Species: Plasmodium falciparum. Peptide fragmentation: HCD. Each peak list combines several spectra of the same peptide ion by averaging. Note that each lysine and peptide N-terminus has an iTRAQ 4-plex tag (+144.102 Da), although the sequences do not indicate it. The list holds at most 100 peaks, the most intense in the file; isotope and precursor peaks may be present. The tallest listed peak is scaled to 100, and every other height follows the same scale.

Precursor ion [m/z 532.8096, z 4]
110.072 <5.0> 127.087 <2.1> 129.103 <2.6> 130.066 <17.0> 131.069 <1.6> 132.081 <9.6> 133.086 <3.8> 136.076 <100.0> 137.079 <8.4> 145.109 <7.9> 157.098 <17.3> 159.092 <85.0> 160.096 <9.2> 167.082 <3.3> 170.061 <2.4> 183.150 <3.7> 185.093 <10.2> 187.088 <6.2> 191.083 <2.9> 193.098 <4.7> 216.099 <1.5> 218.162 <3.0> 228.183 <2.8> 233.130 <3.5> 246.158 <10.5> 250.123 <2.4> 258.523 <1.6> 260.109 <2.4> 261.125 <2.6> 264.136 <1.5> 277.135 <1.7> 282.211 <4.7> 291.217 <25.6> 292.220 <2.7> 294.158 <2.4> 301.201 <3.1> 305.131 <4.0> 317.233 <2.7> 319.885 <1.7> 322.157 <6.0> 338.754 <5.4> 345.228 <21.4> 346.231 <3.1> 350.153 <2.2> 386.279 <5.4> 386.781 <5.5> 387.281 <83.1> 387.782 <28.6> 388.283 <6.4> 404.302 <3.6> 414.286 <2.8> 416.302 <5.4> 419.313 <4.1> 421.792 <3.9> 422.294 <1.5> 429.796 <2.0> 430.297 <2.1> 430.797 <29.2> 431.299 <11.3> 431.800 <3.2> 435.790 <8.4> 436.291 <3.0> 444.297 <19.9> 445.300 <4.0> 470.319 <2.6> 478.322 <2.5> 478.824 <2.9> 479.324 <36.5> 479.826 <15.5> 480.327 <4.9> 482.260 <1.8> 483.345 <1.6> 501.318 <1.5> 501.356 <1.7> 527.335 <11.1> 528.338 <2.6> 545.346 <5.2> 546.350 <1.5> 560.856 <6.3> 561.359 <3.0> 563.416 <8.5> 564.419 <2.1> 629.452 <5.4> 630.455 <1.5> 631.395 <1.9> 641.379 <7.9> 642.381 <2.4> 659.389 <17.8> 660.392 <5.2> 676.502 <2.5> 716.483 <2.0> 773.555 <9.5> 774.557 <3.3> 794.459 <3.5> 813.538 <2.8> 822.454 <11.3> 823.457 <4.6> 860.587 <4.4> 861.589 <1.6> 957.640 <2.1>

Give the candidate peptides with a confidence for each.
TVVTNYWYPSPIKK 99%

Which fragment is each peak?
136.076 = immonium Y | 137.079 = immonium Y iso1 | 145.109 = tag ion | 157.098 = int(PS-28) | 159.092 = immonium W | 160.096 = immonium W iso1 | 167.082 = int(PS-18) | 185.093 = int(PS) | 216.099 = int(TN) | 218.162 = a1 | 233.130 = int(YP-28) | 246.158 = b1 | 258.523 = y4^3+ | 261.125 = int(YP) | 282.211 = y2^2+ | 291.217 = y1 | 292.220 = y1 iso1 | 317.233 = a2 | 319.885 = y6^3+ | 322.157 = int(YW-28) | 338.754 = y3^2+ | 345.228 = b2 | 346.231 = b2 iso1 | 350.153 = int(YW) | 387.281 = y4^2+ | 387.782 = y4^2+ iso1 | 388.283 = y4^2+ iso2 | 416.302 = a3 | 421.792 = y5-18^2+ | 422.294 = y5-18^2+ iso1 | 430.797 = y5^2+ | 431.299 = y5^2+ iso1 | 431.800 = y5^2+ iso2 | 444.297 = b3 | 445.300 = b3 iso1 | 470.319 = y6-18^2+ | 479.324 = y6^2+ | 479.826 = y6^2+ iso1 | 480.327 = y6^2+ iso2 | 483.345 = int(PIK) | 527.335 = b4-18 | 528.338 = b4-18 iso1 | 545.346 = b4 | 546.350 = b4 iso1 | 560.856 = y7^2+ | 561.359 = y7^2+ iso1 | 563.416 = y2 | 564.419 = y2 iso1 | 631.395 = a5 | 641.379 = b5-18 | 642.381 = b5-18 iso1 | 659.389 = b5 | 660.392 = b5 iso1 | 676.502 = y3 | 773.555 = y4 | 774.557 = y4 iso1 | 794.459 = a6 | 822.454 = b6 | 823.457 = b6 iso1 | 860.587 = y5 | 861.589 = y5 iso1 | 957.640 = y6

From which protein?
Cytoadherence-linked asexual protein 3.1 (CLAG3.1, O77310), residues 639 to 652.

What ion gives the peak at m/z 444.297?
m/z 444.297: b3, the first 3 residues (TVV), charge 1+.

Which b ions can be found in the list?
b1, b2, b3, b4, b5 and b6.